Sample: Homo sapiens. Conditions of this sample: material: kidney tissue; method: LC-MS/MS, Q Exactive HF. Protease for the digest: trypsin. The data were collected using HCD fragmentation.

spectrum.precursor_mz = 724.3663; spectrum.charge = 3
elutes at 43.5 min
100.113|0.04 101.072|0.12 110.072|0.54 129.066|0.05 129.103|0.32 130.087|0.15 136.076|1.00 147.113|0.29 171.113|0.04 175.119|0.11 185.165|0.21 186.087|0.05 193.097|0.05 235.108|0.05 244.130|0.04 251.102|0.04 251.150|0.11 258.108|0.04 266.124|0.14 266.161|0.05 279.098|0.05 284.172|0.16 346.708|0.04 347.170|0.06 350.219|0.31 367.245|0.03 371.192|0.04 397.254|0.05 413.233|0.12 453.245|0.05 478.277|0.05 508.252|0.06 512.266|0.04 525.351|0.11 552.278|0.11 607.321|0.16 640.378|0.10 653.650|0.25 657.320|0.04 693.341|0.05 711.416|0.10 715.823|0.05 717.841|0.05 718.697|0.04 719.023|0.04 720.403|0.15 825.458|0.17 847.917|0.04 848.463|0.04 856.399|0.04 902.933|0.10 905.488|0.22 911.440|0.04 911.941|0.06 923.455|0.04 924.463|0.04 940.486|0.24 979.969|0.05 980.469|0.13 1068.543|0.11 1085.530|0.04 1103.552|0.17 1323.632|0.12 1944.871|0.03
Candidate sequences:
1. VLHQELQGYYDNADKLHK	99%
Mods: none
Elemental formula: C97H147N27O30
Precursor mass error: -1.7 ppm
Intensity explained: 87%
Bonds covered: 16 of 17
From protein: Angiomotin-like protein 1 (AMOTL1, Q8IY63)
Protein positions: 454-471
Protein's organism: Homo sapiens
Residues whose order the peaks leave open: V1-L2
Fragment annotation: {"147.113": "y1", "284.172": "y2", "397.254": "y3", "525.351": "y4", "640.378": "y5", "711.416": "y6", "825.458": "y7", "413.233": "y7²⁺", "940.486": "y8", "1103.552": "y9", "552.278": "y9²⁺", "1323.632": "y11", "911.440": "y15²⁺", "979.969": "y16²⁺", "653.650": "y16³⁺", "350.219": "b3", "478.277": "b4", "607.321": "b5", "720.403": "b6", "848.463": "b7", "905.488": "b8", "453.245": "b8²⁺", "1068.543": "b9", "129.103": "y1-H2O", "130.087": "y1-NH3", "266.161": "y2-H2O", "923.455": "y8-NH3", "1085.530": "y9-H2O", "717.841": "y12-NH3²⁺", "902.933": "y15-NH3²⁺", "185.165": "a2", "718.697": "precursor-NH3³⁺", "186.087": "QG internal", "244.130": "DK internal", "251.102": "YD-CO internal", "251.150": "LH internal", "258.108": "QE internal", "266.124": "HQ internal", "279.098": "YD internal", "371.192": "QEL internal", "508.252": "LHQE internal", "101.072": "immonium Q", "110.072": "immonium H", "136.076": "immonium Y", "911.941": "y15²⁺ M+1", "924.463": "y8-NH3 M+1"}